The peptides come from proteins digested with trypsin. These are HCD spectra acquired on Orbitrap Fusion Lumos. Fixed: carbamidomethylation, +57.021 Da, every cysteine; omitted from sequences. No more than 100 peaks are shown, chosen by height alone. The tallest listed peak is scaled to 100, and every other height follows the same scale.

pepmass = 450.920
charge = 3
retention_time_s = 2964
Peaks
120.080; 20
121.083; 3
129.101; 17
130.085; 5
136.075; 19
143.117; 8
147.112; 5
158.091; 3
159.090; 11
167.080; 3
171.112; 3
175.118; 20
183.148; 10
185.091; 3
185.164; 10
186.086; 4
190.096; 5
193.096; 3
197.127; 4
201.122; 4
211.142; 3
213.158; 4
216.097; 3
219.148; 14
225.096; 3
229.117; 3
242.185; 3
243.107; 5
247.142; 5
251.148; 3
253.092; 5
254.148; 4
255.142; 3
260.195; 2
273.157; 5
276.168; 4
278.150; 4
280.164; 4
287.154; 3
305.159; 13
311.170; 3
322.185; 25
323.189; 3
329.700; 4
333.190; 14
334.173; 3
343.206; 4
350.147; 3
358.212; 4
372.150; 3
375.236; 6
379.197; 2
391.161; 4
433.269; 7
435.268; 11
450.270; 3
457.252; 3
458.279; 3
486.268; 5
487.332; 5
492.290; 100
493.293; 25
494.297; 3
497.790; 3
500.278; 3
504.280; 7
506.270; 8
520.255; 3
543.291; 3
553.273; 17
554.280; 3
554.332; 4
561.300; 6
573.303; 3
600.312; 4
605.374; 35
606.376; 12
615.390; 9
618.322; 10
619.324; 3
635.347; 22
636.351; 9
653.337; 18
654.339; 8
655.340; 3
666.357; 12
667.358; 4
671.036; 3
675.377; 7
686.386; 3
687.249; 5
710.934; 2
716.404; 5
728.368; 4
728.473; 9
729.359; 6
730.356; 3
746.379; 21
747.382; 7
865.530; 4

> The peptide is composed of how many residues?
12 amino acid residues.

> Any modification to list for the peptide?
No, none to report.

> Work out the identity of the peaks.
175.12	y_1 +R
322.19	y_2 +F
435.27	y_3 +I
492.29	y_4 +G
605.37	y_5 +L
276.17	b_2 +KF
375.24	b_3 +V
504.28	b_4 +E
561.30	b_5 +G
618.32	b_6 +G
746.38	b_7 +Q
158.09	y_1-NH3
305.16	y_2-NH3
716.40	y_6-NH3
358.21	b_3-NH3
486.27	b_4-H2O
543.29	b_5-H2O
600.31	b_6-H2O
728.37	b_7-H2O
729.36	b_7-NH3
143.12	int. LG-CO
171.11	int. LG
186.09	int. GQ
201.12	int. VE-CO
219.15	int. FV-CO
229.12	int. VE
243.11	int. GGQ
247.14	int. FV
372.15	int. EGGQ
120.08	immonium F
121.08	immonium F M+1
323.19	y_2 M+1
493.29	y_4 M+1
494.30	y_4 M+2
606.38	y_5 M+1
619.32	b_6 M+1
730.36	b_7-NH3 M+1
747.38	b_7 M+1

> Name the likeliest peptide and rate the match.
  KFVEGGQLGIFR, probability 0.99

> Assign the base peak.
Ion y_4 is the peak at m/z 492.290: the last 4 residues (GIFR), charge 1+.